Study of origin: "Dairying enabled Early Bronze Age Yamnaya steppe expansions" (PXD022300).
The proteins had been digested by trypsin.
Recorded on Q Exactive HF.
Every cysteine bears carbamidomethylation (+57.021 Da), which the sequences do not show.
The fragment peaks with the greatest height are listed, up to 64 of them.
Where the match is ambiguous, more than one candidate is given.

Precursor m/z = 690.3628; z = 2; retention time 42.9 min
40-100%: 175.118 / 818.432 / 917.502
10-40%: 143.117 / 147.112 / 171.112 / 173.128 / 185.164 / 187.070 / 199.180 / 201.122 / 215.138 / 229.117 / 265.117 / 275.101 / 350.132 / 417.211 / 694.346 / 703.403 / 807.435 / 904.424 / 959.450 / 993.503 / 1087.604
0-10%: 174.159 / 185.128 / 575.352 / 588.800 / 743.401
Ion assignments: 175.12 (y1 +R) | 575.35 (y5) | 703.40 (y6 +Q) | 818.43 (y7 +D) | 917.50 (y8 +V) | 1087.60 (y10 +GI) | 350.13 (b3 +EYG) | 904.42 (b8) | 275.10 (b2-H2O) | 265.12 (a2) | 143.12 (GI-CO internal) | 171.11 (GI internal) | 215.14 (LT internal)
Top candidate: EYGIVDQVLTSR [confident, 99%]
Mods: none
Calculated monoisotopic mass: 1378.7092 Da
Cleavages seen: 8 of 11
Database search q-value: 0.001
Order not shown by the fragments: E1-Y2, L9-S11